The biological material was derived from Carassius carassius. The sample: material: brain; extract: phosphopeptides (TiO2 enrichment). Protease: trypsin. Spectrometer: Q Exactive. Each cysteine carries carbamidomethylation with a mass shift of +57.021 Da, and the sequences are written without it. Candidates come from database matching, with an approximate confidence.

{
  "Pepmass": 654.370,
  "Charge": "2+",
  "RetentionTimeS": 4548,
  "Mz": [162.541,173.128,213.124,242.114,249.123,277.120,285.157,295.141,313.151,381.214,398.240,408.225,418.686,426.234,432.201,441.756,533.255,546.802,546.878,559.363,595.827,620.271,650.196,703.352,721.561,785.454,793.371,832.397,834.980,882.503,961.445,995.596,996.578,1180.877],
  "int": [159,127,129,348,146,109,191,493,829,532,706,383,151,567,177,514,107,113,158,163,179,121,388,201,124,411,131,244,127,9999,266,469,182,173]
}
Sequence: SGPALPPEATLVR (0.90)
Modified residues: none | Matched intensity: 79% | Backbone bonds with an ion: 5 of 12 | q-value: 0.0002
Matched peaks:
  242.114 b3
  285.157 a4
  295.141 b4-H2O
  313.151 b4
  398.240 a5
  408.225 b5-H2O
  426.234 b5
  441.756 y8++
  559.363 y5
  785.454 y7
  882.503 y8
  995.596 y9
Likely also present: SIFEEGTLPCR (2+, m/z 654.82): y3 432.201, y6 703.352, y7 832.397, y8 961.445